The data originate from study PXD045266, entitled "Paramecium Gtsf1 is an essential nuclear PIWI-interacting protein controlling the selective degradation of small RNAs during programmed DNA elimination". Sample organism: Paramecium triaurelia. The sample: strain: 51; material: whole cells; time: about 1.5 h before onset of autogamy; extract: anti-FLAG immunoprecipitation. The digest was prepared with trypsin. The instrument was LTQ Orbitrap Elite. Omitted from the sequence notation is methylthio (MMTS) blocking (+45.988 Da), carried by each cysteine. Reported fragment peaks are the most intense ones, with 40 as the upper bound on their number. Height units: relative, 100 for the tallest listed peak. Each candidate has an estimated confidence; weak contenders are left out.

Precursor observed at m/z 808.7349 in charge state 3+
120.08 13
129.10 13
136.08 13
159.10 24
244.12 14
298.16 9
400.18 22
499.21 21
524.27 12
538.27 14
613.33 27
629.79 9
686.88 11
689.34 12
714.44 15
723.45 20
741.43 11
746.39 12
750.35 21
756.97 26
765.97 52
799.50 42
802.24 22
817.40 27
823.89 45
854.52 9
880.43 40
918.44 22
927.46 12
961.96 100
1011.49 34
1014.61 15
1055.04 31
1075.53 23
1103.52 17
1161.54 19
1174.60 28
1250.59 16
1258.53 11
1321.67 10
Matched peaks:
689.34 → y(6)+
817.40 → y(8)+ +GA
918.44 → y(9)+ +T
1103.52 → y(11)+ +GQ
1250.59 → y(12)+ +F
1075.53 → b(9)+
538.27 → b(9)++
1174.60 → b(10)+ +V
1321.67 → b(11)+ +F
129.10 → y(1)-H2O+
120.08 → imm(F)
Best candidate: GQLFRPDNFVFGQTGAGNNWAK
Confidence: 90%
Mods: none
Chemical formula: C110H158N32O31
Mass error: +2.4 ppm
Matched intensity: 22%
Order not shown by the fragments: G1-F9, G12-Q13, G15-A16, G17-K22